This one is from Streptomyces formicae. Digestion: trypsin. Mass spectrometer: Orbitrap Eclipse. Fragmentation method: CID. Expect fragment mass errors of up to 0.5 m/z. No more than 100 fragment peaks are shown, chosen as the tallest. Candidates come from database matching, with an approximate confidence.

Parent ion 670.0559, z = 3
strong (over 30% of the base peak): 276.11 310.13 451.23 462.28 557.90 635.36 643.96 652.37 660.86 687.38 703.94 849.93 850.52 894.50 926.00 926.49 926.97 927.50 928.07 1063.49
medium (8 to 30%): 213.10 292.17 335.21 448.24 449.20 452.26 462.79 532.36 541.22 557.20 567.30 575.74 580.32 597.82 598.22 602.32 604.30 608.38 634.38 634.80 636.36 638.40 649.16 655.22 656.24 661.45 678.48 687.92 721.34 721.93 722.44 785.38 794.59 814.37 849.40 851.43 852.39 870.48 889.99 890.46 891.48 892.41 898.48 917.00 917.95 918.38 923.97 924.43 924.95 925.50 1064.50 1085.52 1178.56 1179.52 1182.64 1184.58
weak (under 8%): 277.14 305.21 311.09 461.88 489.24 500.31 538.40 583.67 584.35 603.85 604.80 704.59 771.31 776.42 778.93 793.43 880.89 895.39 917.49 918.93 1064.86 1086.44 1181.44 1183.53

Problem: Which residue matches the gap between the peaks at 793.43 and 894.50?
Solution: The match is threonine (T): gap 101.07, residue mass 101.05.

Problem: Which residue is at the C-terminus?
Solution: That is lysine (K).

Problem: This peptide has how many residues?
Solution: Number of residues: 10.

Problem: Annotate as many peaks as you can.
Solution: y6²⁺ at 448.24 | y1 at 451.23 | b3²⁺ at 500.31 | y2 at 538.40 | b4²⁺ at 557.90 | b2 at 567.30 | b5²⁺ at 608.38 | y3 at 635.36 | y3 isotope at 636.36 | b6²⁺ at 643.96 | b7-H2O²⁺ at 678.48 | b7²⁺ at 687.38 | y8²⁺ at 721.34 | y4 at 722.44 | y5-NH3 at 776.42 | y9²⁺ at 778.93 | y5 at 793.43 | y6 at 894.50 | y6 isotope at 895.39

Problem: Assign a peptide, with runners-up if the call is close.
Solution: [+304.2071]-FDK[+304.2071]DTASPSK[+304.2071]
Assignment confidence: 0.99

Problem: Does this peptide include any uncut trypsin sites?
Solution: Yes, 1: after K3.